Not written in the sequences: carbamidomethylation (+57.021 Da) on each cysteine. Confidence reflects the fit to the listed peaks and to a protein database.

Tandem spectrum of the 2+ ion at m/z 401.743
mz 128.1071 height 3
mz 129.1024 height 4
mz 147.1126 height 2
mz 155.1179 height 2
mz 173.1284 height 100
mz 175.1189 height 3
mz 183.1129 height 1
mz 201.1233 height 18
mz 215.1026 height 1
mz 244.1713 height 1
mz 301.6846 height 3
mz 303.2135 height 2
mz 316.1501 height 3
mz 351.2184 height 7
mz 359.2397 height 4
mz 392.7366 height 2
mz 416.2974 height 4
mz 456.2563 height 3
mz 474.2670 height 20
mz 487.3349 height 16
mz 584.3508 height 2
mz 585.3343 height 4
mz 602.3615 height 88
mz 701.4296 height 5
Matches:
* TVDALRK - 0.99
Modified residues: none
Formula: C34H63N11O11
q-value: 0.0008
Species: Phaffia rhodozyma
Observed mass: 801.471 Da
Order not shown by the fragments: none
Explained peaks: 173.1284 a2 | 602.3615 y5 | 201.1233 b2 | 487.3349 y4 | 351.2184 y6++ | 701.4296 y6 | 129.1024 y1-H2O | 585.3343 y5-NH3 | 416.2974 y3 | 301.6846 y5++ | 456.2563 internal-DALR | 316.1501 b3 | 584.3508 y5-H2O | 303.2135 y2 | 392.7366 p-H2O++ | 147.1126 y1 | 244.1713 y4++ | 215.1026 internal-VD | 183.1129 b2-H2O

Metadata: Taxonomy: Phaffia rhodozyma. Experimental condition: strain: CBS 6938; genotype: wild type; material: cells; time: 12 h culture; extract: K-ε-GG ubiquitin remnant peptide enrichment. The peptides come from proteins digested with trypsin. MS/MS on Q Exactive HF-X, fragmentation by HCD.